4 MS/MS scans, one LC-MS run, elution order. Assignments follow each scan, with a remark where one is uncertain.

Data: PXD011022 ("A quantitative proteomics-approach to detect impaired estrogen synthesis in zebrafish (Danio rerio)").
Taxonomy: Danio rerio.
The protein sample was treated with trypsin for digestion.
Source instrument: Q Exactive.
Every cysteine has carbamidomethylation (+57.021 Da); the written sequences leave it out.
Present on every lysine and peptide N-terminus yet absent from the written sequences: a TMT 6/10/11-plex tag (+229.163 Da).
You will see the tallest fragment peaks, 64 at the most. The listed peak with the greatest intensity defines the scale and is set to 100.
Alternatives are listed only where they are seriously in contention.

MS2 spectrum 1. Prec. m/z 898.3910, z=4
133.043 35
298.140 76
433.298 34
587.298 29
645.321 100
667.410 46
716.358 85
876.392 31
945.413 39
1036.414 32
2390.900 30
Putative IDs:
* DGGWACCPLPEAVCCEDFIHCCPHGK: 0.60
Observed mass: 3589.535 Da
Peaks accounted for: y_2 +GK (433.298), y_4 +PH (667.410), b_4 (645.321), b_5 +A (716.358), b_6 +C (876.392), b_7 +C (1036.414), int. PEA (298.140), immonium C(cam) (133.043)

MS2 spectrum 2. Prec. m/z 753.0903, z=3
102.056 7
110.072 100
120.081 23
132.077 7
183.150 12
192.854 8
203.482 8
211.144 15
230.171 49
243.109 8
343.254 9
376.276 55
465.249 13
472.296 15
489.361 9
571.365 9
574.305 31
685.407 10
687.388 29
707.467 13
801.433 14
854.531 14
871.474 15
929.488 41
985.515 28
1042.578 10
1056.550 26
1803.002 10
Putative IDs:
* LEVNGENAHPLFAFLK: 0.99
Precursor mass error: -8.0 ppm
Organism: Danio rerio
Observed mass: 2256.249 Da
Order not fixed by the main ion series: G5-E6, H9-L11, A13-F14
Peaks accounted for: y_1 +K (376.276), y_2 +L (489.361), y_4 +AF (707.467), y_5 +F (854.531), b_1 +L (343.254), b_2 +E (472.296), b_3 +V (571.365), b_4 +N (685.407), b_6 +GE (871.474), b_7 +N (985.515), b_8 +A (1056.550), int. PL-CO (183.150), int. PL (211.144), immonium E (102.056), immonium H (110.072), immonium F (120.081), cleaved tag (230.171)

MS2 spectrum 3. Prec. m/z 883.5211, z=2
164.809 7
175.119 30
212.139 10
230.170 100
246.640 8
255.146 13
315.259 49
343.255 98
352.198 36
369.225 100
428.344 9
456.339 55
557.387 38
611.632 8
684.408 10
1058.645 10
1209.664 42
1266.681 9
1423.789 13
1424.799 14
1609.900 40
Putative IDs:
* LITPLFSGPLEPPR: 0.90
Precursor mass error: -3.6 ppm
Organism: Danio rerio
Observed mass: 1765.028 Da
Order not fixed by the main ion series: P4-G8, P9-E11
Peaks accounted for: y_1 +R (175.119), y_3 +PP (369.225), y_11 (1209.664), y_13 +IT (1423.789), b_1 +L (343.255), b_2 +I (456.339), b_3 +T (557.387), b_8 (1058.645), y_2-NH3 (255.146), y_3-NH3 (352.198), a_1 (315.259), a_2 (428.344), cleaved tag (230.170), y_13 isotope (1424.799)

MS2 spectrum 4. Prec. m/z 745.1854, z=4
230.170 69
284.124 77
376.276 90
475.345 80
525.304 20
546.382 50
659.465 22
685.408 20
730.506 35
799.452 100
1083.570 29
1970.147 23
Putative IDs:
* IVNENPGEVSLVATAPLTNVALAVK: 0.90
Precursor mass error: -4.7 ppm
Organism: Danio rerio
Observed mass: 2976.712 Da
Order not fixed by the main ion series: I1-E4, P6-V20
Peaks accounted for: y_1 +K (376.276), y_2 +V (475.345), y_3 +A (546.382), y_4 +L (659.465), y_5 +A (730.506), b_4 (685.408), b_5 +N (799.452), int. PGE (284.124), int. PLTNV (525.304), cleaved tag (230.170)